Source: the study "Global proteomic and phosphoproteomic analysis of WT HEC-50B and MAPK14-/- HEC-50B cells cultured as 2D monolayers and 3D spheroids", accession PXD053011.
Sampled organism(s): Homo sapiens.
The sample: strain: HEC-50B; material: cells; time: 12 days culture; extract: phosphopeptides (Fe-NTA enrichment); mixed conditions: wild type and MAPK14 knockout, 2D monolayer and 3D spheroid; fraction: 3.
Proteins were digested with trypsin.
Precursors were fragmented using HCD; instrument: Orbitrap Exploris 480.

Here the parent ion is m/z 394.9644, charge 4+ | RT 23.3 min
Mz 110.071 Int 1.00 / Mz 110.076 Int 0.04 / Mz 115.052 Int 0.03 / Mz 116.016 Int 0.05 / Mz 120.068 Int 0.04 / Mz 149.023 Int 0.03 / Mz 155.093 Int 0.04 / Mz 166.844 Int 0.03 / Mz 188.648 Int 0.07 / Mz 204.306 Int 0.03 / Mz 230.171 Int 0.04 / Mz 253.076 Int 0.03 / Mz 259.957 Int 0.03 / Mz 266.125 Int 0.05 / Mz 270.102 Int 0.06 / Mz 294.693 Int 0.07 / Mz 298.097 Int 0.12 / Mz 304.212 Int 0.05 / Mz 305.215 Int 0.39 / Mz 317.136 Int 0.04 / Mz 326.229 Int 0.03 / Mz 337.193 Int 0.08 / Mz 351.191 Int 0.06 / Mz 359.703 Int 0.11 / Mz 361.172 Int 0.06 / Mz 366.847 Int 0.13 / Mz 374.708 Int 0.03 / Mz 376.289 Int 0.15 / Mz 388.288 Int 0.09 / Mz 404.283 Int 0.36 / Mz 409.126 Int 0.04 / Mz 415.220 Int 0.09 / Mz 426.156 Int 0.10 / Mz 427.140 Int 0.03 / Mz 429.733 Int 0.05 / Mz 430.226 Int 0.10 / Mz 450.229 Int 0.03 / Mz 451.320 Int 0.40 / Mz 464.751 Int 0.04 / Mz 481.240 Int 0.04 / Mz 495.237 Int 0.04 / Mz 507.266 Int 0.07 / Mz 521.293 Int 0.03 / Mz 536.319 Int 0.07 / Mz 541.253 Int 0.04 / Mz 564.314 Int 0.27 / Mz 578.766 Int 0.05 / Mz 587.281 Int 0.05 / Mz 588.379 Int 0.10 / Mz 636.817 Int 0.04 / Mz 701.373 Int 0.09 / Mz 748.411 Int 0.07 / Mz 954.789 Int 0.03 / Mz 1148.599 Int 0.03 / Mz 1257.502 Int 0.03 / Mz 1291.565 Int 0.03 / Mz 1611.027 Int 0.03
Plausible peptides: {"[+304.2071]-VC[+57.0215]HQC[+57.0215]HK[+304.2071]": "99%"}
Elemental formula: C54[13C]14H111N17[15N]4O17S2 | Calculated monoisotopic mass: 1575.8259 Da | Bond coverage: 6 of 6 | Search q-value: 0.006 | Protein match: PDZ and LIM domain protein 7 (PDLIM7, Q9NR12) | Observed mass: 1575.828 Da | Residues whose order the peaks leave open: none
Explained peaks:
110.07 → Imm-H
266.13 → HQ internal
270.10 → C[+57.0215]H-CO internal
294.69 → y2 2+
298.10 → C[+57.0215]H internal
305.22 → intact tag
351.19 → b3 2+
374.71 → y3 2+
376.29 → a1
404.28 → b1
415.22 → b4 2+
426.16 → C[+57.0215]HQ internal
430.23 → y4-NH3 2+
451.32 → y1
495.24 → b5 2+
507.27 → y5 2+
536.32 → a2
564.31 → b2
578.77 → y6-NH3 2+
587.28 → y6 2+
588.38 → y2
701.37 → b3
748.41 → y3